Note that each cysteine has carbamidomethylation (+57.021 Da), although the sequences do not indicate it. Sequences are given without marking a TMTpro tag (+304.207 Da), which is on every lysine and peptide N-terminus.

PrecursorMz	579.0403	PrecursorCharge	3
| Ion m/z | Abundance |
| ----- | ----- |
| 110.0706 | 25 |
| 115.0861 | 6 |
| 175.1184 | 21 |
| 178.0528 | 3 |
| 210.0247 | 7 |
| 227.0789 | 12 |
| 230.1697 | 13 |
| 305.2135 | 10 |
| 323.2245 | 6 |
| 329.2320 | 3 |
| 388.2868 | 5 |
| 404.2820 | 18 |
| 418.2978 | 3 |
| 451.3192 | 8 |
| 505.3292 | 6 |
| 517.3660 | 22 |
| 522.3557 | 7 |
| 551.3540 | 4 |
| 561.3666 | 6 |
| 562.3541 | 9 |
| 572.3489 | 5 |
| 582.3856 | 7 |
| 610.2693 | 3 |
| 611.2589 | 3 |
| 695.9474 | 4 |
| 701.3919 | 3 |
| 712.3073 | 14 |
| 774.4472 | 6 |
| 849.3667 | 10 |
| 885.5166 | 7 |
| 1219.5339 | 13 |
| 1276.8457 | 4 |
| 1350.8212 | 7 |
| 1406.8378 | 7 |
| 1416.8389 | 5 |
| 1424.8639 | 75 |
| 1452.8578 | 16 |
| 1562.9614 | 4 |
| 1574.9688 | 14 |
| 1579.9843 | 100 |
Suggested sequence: LKIAELNVAR (probable)
Backbone bonds with an ion: 7 of 9 | Observed mass: 1734.099 Da
Assigned peaks:
175.12 y1
305.21 cleaved tag
418.30 b1
572.35 y5
582.39 b5++
695.95 b7++
701.39 y6
885.52 y8
1276.85 b6

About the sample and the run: Proteolysis: trypsin. Run on Orbitrap Exploris 480. Peaks come from MaxQuant's processed lists, in which most multiply charged fragments are given as 1+.